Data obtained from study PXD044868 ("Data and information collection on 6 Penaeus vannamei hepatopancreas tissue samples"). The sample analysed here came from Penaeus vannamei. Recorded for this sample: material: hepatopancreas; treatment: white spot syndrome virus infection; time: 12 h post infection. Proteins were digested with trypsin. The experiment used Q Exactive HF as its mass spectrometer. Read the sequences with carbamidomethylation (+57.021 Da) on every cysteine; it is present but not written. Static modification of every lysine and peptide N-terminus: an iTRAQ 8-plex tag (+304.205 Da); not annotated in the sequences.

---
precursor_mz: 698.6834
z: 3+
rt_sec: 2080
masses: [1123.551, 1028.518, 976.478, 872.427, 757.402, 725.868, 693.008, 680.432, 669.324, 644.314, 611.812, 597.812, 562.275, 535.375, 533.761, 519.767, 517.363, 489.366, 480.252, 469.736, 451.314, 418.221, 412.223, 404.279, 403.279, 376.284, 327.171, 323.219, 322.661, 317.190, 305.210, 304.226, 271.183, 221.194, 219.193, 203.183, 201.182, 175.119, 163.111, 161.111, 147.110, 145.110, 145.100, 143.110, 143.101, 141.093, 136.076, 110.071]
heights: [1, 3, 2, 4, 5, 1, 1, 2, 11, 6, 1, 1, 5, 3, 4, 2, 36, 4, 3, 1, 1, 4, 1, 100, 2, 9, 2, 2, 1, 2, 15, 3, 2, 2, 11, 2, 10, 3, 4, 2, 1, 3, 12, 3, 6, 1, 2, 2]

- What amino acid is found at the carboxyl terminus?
  Arginine (R).

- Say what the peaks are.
  175.119: y1 | 322.661: y5++ | 418.221: y3 | 469.736: b5++ | 533.761: b6++ | 562.275: b7++ | 611.812: b8++ | 644.314: y5 | 669.324: b9++ | 693.008: precursor-NH3+++ | 725.868: b10++ | 757.402: y6 | 872.427: y7 | 1028.518: y9 | 1123.551: b7

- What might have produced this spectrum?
  RECTSQGVDLPEGWR, very high, 99%